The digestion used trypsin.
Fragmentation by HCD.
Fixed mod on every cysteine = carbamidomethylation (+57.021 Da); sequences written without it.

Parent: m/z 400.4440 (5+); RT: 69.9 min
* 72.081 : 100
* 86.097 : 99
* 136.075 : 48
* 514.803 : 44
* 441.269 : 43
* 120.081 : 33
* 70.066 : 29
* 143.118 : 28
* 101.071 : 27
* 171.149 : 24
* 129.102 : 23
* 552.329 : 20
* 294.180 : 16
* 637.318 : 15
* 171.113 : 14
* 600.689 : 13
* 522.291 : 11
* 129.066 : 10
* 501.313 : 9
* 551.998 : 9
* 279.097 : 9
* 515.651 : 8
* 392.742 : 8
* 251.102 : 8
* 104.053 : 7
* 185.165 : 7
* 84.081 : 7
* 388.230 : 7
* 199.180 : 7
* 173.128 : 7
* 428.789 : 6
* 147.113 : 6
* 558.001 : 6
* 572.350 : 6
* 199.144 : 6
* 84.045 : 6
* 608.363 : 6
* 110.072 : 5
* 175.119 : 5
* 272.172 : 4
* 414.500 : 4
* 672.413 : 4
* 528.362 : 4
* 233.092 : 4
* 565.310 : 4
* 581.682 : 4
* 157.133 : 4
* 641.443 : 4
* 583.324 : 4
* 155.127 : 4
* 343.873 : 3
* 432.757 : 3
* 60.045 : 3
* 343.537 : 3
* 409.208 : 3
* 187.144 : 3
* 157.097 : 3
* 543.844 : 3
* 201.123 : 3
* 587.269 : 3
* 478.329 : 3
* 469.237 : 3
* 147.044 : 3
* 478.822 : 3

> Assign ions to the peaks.
immonium V 72.08
immonium L/I 86.10
immonium P 70.07
immonium Q 101.07
a2 171.15
internal VG-28 129.10
y16^3 600.69
internal GA 129.07
immonium M 104.05
immonium K-17 84.08
internal SL-28 173.13
y7^2 428.79
y14^3 558.00
b2 199.14
immonium E-18 84.05
y10^2 608.36
y1 175.12
y2 272.17
y11^2 672.41
y4 528.36
y15^3 581.68
y5 641.44
immonium S 60.05
internal VG 157.10
y9^2 543.84
internal SL 201.12
y8^2 478.33

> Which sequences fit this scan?
VVGAQSLKEMVSKLKKPR
Conf.: almost certain
Other contenders: n/a

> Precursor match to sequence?
Taking 400.4437 as the calculated m/z, the error equals +0.8 ppm.